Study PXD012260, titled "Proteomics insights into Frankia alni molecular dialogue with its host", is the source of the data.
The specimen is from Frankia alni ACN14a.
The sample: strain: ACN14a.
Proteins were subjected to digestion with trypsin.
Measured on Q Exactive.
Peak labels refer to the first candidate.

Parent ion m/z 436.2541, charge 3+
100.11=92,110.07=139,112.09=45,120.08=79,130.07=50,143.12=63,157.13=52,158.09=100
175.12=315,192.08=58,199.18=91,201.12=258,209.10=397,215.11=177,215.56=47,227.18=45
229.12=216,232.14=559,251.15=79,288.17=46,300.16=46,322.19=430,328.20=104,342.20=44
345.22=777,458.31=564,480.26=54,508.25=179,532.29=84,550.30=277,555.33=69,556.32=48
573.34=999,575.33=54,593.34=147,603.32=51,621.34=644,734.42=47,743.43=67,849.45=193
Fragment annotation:
110.07: immonium H
112.09: immonium R-17
158.09: y1-17
175.12: y1
199.18: int(LL-28)
201.12: int(LD-28)
209.10: b2
215.11: y2-17
227.18: int(LL)
229.12: int(LD)
232.14: y2
251.15: int(HL)
300.16: int(LDA)
322.19: b3
328.20: y3-17
342.20: int(LLD)
345.22: y3
458.31: y4
532.29: b5-18
550.30: b5
555.33: y5-18
573.34: y5
593.34: a6
603.32: b6-18
621.34: b6
734.42: b7
849.45: b8
Call: AHLLDALDLLGR
How sure: almost certain
Next best: nothing close
Calculated mass: 1305.7405 Da
Precursor mass error: -0.0 ppm
Intensity explained: 89%
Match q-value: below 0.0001
Protein match: TetR-family transcriptional regulator (FRAAL3428, Q0RK86)
Location: 219-230
Organism: Frankia alni